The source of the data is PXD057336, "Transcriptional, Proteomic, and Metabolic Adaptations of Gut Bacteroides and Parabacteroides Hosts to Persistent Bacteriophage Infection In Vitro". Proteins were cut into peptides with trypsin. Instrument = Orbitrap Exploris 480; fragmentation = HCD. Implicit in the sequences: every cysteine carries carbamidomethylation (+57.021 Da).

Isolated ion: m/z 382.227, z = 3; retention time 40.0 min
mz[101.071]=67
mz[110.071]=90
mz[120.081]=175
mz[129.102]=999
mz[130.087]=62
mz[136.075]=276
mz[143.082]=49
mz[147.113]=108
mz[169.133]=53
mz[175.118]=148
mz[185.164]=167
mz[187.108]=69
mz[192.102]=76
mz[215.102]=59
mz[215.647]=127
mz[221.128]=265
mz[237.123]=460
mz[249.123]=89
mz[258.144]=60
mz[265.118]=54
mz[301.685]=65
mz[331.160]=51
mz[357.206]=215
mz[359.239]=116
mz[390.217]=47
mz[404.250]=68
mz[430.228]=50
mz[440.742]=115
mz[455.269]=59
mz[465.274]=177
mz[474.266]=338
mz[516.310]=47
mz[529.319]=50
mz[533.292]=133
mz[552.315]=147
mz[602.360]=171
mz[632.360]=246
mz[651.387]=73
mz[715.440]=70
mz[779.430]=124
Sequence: SKDVLKDAIR (near certain, 99%)
PTMs: none
Calculated monoisotopic mass: 1143.6612 Da
Stretches of unproven order: A8-I9
Peak assignments:
mz,ion
175.118,y1
301.685,y5++
331.160,b3
359.239,y3
430.228,b4
465.274,y8++
474.266,y4
529.319,y9++
602.360,y5
715.440,y6
Looks chimeric with: TYTFVEKEK, charge 3, m/z 382.20; its peaks: y1 147.113, b2 265.118, y3 404.250, y4 533.292, y5 632.360, y6 779.430